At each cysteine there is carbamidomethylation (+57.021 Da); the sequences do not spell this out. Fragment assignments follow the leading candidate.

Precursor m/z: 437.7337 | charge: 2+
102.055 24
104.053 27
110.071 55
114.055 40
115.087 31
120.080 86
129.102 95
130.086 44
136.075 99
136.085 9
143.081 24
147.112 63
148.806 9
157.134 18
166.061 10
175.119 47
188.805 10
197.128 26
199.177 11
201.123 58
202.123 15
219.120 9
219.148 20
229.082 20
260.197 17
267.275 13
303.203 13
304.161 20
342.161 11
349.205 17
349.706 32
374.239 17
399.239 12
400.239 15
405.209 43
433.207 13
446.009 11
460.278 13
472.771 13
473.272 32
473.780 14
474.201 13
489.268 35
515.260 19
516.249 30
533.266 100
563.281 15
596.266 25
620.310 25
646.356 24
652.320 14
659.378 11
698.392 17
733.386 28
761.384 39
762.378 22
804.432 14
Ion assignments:
imm(E): 102.055
y1: 175.119
b2: 201.123
y2: 304.161
y3: 433.207
y6: 761.384
Candidates:
* LSQLEER - 90%
Modified residues: none; Formula: C36H63N11O14; Calculated monoisotopic mass: 873.4556 Da; Precursor error: -3.1 ppm; Bonds covered: 5 of 6; Measured neutral mass: 873.453 Da

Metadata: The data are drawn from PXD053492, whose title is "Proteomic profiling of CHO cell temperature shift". Organism: Cricetulus griseus. Sample details: strain: CHO-K1 (monoclonal antibody producing); material: cells; medium: SFM-II; treatment: temperature shift to 31 °C. Proteolysis: trypsin. Spectra were acquired by HCD fragmentation; the instrument was Orbitrap Eclipse.